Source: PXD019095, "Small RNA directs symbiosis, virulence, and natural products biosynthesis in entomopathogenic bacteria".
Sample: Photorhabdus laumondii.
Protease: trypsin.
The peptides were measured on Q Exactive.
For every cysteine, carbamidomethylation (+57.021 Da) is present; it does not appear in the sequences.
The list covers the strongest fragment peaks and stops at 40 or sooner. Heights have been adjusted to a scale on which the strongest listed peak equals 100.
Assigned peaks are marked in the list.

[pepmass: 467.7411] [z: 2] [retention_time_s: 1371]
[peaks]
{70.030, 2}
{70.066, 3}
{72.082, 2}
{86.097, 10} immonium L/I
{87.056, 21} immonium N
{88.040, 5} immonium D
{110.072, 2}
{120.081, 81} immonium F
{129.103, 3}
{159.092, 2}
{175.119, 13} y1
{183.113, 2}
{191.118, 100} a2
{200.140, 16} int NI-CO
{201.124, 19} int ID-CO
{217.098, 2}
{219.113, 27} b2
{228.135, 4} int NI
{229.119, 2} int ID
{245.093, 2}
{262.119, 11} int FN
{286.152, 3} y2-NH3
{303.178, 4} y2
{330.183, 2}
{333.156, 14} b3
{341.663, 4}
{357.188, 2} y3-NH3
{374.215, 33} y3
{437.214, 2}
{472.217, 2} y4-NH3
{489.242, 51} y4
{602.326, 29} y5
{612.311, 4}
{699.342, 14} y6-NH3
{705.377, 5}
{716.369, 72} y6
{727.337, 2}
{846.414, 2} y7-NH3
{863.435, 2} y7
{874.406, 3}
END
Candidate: AFNIDAQR, 0.99
Chemical formula: C40H63N13O13; Calculated monoisotopic mass: 933.4668 Da; Precursor mass error: +0.9 ppm; Matched intensity: 93%; Bonds covered: 7 of 7; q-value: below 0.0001; From protein: peptidase Do (GPY51_09035, A0A6L9JHY0); Species: Photorhabdus laumondii; Neutral mass: 933.468 Da